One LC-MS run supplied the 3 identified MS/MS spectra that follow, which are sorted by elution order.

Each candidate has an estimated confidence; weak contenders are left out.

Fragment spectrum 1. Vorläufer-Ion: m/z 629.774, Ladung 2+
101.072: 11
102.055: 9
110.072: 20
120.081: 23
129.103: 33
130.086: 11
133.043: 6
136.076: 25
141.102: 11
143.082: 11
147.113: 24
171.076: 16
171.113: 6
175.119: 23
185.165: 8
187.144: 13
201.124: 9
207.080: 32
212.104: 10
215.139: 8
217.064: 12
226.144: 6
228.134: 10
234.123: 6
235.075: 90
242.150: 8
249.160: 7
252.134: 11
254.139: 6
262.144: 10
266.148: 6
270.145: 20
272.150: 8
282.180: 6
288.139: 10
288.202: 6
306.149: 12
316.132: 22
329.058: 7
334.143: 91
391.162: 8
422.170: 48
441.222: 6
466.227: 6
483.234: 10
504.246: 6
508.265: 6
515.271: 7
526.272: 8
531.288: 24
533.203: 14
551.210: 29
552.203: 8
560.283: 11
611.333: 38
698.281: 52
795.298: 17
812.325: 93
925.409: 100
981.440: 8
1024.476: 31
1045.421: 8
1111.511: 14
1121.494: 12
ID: M[+15.9949]SVINFEC[+58.0055]NK, probability 90%
Marked peaks:
147.11,y1
422.17,y3
551.21,y4
698.28,y5
812.33,y6
925.41,y7
1024.48,y8
1111.51,y9
235.08,b2
334.14,b3
129.10,y1-H2O
130.09,y1-NH3
533.20,y4-H2O
795.30,y6-NH3
171.08,b2-CH4SO
217.06,b2-H2O
270.15,b3-CH4SO
316.13,b3-H2O
207.08,a2
306.15,a3
228.13,int. IN
391.16,int. NFE
504.25,int. INFE
102.06,immonium E
120.08,immonium F

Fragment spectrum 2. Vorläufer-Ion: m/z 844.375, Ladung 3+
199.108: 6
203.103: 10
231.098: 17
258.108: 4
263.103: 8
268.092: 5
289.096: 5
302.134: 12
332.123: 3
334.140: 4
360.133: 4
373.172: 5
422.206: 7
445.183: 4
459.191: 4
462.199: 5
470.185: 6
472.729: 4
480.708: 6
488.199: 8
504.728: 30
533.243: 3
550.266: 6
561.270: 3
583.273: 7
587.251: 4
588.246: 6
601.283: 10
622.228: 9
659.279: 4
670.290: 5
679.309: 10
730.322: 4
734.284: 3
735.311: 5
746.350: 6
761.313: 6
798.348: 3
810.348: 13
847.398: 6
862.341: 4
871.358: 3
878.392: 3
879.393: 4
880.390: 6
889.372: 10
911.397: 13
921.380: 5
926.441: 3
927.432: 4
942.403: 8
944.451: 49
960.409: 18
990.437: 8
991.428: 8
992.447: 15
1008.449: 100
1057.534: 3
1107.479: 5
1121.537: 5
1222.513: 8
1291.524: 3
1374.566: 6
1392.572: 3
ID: TEAADLC[+58.0055]QAFNSTLPTMEQM[+15.9949]QK, probability 90%
Marked peaks:
422.21,y3
550.27,y4
679.31,y5
810.35,y6
911.40,y7
1008.45,y8
504.73,y8 2+
1121.54,y9
561.27,y9 2+
231.10,b2
302.13,b3
373.17,b4
488.20,b5
601.28,b6
1222.51,b11
533.24,y4-NH3
746.35,y6-CH4SO
847.40,y7-CH4SO
944.45,y8-CH4SO
990.44,y8-H2O
991.43,y8-NH3
472.73,y8-CH4SO 2+
1057.53,y9-CH4SO
470.19,b5-H2O
583.27,b6-H2O
1291.52,b12-H2O
1392.57,b13-H2O
203.10,a2
199.11,int. PT
258.11,int. EQ
459.19,int. PTME
587.25,int. PTMEQ
734.28,int. PTMEQM[+15.9949]

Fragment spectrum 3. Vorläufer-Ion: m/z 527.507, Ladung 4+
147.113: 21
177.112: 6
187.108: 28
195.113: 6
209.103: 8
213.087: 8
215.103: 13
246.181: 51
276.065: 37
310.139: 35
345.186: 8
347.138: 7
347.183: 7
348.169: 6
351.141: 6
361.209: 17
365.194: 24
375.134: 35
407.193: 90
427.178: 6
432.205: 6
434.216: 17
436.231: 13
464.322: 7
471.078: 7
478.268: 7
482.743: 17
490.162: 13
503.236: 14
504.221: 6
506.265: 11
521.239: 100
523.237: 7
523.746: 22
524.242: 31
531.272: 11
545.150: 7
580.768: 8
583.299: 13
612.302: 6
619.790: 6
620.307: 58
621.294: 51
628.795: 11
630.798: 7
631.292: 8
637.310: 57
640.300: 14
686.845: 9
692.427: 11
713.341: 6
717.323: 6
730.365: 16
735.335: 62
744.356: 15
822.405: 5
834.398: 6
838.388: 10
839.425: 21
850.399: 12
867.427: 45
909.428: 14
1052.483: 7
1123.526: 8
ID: LNHAFFHPPPDVNVC[+58.0055]DVK, probability 90%
Marked peaks:
147.11,y1
246.18,y2
361.21,y3
621.29,y5
735.34,y6
834.40,y7
523.75,y9 2+
365.19,b3
436.23,b4
583.30,b5
730.37,b6
867.43,b7
434.22,b7 2+
482.74,b8 2+
531.27,b9 2+
637.31,b11 2+
686.85,b12 2+
717.32,y6-H2O
347.18,b3-H2O
348.17,b3-NH3
713.34,b6-NH3
850.40,b7-NH3
628.80,b11-NH3 2+
187.11,int. DV-CO
195.11,int. PP
209.10,int. HA
213.09,int. PD
215.10,int. DV
310.14,int. PPD
375.13,int. NVC[+58.0055]
407.19,int. PPPD
432.21,int. FFH
490.16,int. NVC[+58.0055]D
506.27,int. PPPDV
620.31,int. PPPDVN

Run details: Source organism: Cricetulus griseus. Cell surface glycans oxidised with periodate, labelled with biocytin hydrazide; lysis, trypsin digestion, streptavidin capture of glycopeptides, PNGaseF release; nano-LC-ESI-MS/MS on Q Exactive HF-X. Conditions of this sample: strain: CHO cells; material: cells; extract: cell surface capture N-glycopeptides (biotin hydrazide, streptavidin, PNGaseF release). The protein sample was treated with trypsin for digestion. Measured on Q Exactive HF-X.